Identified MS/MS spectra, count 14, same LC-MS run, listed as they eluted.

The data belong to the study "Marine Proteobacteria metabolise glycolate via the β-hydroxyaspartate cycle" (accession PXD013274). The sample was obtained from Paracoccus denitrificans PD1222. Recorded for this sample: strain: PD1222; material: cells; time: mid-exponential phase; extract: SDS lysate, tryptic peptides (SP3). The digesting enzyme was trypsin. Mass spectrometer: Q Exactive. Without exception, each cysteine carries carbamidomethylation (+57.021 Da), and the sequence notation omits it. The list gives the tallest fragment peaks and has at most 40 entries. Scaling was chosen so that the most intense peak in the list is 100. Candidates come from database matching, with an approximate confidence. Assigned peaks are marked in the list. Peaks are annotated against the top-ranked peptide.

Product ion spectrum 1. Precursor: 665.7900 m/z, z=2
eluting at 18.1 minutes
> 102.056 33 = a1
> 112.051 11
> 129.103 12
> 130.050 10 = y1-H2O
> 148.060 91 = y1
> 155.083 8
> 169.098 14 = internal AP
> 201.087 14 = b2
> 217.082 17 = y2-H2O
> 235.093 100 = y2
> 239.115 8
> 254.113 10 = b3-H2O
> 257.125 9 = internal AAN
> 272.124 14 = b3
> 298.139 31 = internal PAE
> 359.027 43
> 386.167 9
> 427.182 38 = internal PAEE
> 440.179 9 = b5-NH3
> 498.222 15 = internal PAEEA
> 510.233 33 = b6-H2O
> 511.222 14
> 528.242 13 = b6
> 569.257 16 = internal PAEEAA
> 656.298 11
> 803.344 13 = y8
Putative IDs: {"EAAANAPAEEAASE": 0.90}
Modifications: none
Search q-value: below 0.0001

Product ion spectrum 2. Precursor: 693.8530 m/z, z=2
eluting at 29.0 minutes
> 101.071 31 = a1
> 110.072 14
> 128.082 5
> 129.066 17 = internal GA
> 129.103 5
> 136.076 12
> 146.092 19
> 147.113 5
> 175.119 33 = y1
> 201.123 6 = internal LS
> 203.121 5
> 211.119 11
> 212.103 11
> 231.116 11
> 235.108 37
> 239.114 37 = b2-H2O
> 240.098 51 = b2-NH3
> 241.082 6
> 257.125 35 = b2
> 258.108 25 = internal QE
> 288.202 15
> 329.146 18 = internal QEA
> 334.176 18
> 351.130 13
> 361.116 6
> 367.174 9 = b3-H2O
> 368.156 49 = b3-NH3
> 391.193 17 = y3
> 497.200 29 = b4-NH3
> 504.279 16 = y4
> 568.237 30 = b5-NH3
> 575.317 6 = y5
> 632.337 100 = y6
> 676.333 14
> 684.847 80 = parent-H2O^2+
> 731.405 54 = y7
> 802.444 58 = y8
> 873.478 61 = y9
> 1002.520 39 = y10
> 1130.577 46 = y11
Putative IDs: {"QQQEAAVGALSER": 0.99}
Modifications: none
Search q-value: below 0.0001

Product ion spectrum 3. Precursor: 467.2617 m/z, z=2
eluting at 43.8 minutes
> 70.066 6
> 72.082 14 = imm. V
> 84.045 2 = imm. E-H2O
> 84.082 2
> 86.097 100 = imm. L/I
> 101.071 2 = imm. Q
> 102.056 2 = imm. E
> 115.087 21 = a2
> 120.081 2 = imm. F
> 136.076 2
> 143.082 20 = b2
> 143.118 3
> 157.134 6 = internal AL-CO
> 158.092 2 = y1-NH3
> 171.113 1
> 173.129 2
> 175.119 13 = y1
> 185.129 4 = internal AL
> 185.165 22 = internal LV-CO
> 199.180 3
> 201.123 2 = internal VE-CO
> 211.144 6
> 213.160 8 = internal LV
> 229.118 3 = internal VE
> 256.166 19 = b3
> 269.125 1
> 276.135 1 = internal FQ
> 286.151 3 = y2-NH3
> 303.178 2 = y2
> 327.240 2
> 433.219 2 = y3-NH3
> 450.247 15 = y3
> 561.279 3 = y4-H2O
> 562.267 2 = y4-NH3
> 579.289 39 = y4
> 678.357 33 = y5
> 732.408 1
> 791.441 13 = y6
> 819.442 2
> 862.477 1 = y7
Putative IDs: {"AALVEFQR": 0.99}
Modifications: none
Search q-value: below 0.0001

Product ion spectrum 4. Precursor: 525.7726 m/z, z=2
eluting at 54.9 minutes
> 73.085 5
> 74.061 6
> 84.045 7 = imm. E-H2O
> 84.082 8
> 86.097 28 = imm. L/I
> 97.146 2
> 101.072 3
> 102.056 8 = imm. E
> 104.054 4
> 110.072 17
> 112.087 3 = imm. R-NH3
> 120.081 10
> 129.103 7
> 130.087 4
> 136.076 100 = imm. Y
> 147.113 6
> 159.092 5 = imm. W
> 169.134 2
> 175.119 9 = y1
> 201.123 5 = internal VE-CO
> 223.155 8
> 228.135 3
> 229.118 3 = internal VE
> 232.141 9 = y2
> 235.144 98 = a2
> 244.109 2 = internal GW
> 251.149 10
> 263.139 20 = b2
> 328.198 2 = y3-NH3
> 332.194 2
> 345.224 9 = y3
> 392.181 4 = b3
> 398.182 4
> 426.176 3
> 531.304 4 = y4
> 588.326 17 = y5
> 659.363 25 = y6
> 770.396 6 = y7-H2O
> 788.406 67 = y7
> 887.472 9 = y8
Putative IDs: {"YVEAGWLGR": 0.99}
Modifications: none
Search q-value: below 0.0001

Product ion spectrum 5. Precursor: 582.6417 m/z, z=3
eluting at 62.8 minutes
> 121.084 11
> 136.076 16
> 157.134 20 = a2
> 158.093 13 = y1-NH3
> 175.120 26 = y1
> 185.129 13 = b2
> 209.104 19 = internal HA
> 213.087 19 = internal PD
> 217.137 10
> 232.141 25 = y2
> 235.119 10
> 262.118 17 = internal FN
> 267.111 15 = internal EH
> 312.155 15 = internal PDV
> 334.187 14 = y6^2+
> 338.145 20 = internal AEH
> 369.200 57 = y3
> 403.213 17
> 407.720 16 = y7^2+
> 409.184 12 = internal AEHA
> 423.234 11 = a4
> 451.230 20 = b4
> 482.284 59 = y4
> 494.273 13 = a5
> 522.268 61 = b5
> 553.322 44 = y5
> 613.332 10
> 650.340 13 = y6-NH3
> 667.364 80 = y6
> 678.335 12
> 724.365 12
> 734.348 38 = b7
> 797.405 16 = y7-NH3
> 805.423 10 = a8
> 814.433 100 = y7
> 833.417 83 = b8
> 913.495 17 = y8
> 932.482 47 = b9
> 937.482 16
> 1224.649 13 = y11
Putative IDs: {"LAEHAPDVVFNALHGR": 0.99}
Modifications: none
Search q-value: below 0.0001

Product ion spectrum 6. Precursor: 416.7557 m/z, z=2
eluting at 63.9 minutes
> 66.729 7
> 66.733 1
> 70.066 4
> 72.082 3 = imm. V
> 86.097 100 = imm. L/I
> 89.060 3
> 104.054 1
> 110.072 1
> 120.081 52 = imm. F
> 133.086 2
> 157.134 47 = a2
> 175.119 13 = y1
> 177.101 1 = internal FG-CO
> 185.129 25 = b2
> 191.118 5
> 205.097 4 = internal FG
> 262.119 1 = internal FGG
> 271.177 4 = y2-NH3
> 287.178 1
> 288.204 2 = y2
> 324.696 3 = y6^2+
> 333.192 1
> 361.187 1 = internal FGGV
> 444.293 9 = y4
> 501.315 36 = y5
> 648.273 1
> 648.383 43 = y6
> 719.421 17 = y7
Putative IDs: {"LAFGGVLR": 0.99}
Modifications: none
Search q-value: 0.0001

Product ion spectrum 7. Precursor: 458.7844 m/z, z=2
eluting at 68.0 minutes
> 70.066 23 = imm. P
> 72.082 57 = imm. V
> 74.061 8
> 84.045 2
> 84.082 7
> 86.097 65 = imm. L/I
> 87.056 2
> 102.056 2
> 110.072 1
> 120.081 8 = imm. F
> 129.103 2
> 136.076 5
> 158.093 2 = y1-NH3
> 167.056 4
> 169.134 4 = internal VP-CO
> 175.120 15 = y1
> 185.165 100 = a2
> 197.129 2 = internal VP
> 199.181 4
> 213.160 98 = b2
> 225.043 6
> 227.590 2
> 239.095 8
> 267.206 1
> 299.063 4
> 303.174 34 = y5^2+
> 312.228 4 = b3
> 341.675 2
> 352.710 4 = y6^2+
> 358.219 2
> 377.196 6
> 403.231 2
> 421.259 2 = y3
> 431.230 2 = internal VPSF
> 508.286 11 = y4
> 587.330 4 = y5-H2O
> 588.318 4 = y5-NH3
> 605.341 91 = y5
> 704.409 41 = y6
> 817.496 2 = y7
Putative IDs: {"VIVPSFVR": 0.99}
Modifications: none
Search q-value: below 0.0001

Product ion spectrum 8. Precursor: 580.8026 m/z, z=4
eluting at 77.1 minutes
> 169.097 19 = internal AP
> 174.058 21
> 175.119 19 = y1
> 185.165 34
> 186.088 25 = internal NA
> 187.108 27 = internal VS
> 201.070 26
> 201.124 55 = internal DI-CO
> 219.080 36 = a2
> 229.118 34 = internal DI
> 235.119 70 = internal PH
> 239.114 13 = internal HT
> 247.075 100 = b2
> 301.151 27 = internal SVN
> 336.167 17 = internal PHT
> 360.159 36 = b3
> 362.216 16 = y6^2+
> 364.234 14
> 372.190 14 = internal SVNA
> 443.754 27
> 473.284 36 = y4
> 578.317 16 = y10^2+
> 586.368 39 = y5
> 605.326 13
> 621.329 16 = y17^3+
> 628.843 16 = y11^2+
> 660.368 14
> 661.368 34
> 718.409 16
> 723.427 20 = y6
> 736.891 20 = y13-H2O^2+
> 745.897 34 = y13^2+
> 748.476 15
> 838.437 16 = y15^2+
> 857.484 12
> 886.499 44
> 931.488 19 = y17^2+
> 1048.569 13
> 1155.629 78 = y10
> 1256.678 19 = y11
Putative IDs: {"MDIVSVNAPHTPSTFHLLNAR": 0.99}
Modifications: none
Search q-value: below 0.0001
Another precursor seems to contribute: LHLPAEPVPAITETVR/3 at m/z 581.67, with 364.23 b3, 605.33 y5, 661.37 b6, 718.41 y6, 857.48 b8, 886.50 y8

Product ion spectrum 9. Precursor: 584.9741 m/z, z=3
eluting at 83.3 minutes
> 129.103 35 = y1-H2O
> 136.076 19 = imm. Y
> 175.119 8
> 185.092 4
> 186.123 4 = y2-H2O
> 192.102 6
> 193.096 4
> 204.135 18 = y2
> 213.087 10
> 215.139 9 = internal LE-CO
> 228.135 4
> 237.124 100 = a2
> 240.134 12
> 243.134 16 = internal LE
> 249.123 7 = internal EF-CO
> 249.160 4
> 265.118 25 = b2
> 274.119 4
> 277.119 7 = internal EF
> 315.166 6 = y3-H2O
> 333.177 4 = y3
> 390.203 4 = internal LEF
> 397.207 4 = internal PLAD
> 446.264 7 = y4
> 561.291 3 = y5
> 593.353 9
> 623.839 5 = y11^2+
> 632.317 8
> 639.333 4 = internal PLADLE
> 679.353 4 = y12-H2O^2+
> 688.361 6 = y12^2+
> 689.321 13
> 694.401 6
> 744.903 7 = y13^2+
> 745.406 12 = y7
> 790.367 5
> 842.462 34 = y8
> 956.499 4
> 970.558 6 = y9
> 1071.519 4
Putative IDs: {"TYLEFEKPLADLEGK": 0.99}
Modifications: none
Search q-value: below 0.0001

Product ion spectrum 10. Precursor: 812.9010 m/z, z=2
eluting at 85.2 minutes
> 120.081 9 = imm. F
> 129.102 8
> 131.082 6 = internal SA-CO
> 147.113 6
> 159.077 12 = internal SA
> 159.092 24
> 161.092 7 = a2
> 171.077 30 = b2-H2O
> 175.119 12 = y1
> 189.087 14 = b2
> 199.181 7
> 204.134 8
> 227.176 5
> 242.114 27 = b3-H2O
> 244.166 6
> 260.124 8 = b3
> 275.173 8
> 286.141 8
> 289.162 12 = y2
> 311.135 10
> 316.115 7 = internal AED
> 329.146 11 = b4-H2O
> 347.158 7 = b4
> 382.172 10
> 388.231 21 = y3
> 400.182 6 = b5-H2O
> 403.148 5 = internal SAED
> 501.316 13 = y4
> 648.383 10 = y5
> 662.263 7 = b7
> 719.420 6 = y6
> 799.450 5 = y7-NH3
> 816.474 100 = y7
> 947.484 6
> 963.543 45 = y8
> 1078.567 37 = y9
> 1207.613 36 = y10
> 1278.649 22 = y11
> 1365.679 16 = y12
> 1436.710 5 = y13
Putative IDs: {"TSASAEDFPAFIVNR": 0.99}
Modifications: none
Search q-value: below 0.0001

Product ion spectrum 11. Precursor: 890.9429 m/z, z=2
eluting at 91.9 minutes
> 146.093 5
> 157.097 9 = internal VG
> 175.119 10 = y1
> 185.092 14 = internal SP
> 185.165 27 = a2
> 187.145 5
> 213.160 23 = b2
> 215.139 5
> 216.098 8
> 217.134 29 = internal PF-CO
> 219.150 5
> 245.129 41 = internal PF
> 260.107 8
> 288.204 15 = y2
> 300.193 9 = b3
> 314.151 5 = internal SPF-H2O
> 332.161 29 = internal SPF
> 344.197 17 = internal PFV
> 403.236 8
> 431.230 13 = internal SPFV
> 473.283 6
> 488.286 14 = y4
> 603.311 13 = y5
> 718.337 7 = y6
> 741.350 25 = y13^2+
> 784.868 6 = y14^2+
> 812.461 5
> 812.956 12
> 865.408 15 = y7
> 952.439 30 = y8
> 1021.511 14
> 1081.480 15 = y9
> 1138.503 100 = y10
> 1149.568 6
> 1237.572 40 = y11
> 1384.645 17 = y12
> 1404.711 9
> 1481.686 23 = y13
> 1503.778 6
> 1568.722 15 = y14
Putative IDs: {"VISPFVGESFDDAELR": 0.99}
Modifications: none
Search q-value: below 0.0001

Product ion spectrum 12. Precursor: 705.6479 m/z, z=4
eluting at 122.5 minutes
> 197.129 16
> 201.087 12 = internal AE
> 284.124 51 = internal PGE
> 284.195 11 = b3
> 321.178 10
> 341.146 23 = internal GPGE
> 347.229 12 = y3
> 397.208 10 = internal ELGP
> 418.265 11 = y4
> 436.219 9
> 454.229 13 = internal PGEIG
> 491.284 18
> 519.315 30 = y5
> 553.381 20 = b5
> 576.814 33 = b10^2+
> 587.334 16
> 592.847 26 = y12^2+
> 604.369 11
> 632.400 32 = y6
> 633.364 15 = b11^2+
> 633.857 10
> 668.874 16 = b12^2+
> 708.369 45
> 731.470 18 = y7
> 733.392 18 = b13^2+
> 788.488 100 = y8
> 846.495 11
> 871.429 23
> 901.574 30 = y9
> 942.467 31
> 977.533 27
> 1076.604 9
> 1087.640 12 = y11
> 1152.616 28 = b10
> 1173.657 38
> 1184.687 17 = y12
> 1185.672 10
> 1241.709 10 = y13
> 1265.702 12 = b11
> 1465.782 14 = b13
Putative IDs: {"LAVLRPQMQDIAELGPGEIGVLTASIK": 0.99}
Modifications: none
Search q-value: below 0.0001
Another precursor seems to contribute: HGVVSVEYAPVMELLGLSSK/3 at m/z 705.71, with 321.18 y3, 491.28 y5, 604.37 y6, 708.37 b7, 846.50 y8, 871.43 b8, 942.47 b9, 977.53 y9, 1076.60 y10, 1173.66 y11

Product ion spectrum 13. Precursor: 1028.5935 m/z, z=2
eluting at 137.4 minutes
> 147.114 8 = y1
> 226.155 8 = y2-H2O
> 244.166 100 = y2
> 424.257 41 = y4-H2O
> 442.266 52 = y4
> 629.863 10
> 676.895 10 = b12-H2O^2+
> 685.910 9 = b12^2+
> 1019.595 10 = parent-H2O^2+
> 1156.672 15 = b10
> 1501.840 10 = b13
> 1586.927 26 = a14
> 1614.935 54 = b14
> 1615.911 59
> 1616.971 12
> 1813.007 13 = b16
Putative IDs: {"RLPIVSLVYDTLMIPTPK": 0.90}
Modifications: none
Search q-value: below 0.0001

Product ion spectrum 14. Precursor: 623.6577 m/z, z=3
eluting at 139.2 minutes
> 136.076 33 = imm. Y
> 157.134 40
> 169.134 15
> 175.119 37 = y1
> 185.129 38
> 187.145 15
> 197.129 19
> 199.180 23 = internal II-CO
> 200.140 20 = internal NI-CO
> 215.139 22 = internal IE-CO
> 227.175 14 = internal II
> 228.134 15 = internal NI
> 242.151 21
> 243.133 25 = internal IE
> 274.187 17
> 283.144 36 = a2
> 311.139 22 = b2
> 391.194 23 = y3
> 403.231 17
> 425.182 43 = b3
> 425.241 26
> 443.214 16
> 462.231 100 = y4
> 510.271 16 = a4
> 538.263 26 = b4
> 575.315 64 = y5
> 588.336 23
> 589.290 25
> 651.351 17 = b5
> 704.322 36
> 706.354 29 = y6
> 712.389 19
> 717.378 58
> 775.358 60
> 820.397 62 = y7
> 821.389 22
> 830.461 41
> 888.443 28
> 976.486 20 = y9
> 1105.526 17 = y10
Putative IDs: {"YFNIIIEGVNMLASER": 0.99}
Modifications: none
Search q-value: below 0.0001
Another precursor seems to contribute: LAGLPVLDSLIADADEVR/3 at m/z 623.01, with 185.13 b2, 242.15 b3, 274.19 y2, 403.23 y3, 589.29 y5, 704.32 y6, 775.36 y7, 888.44 y8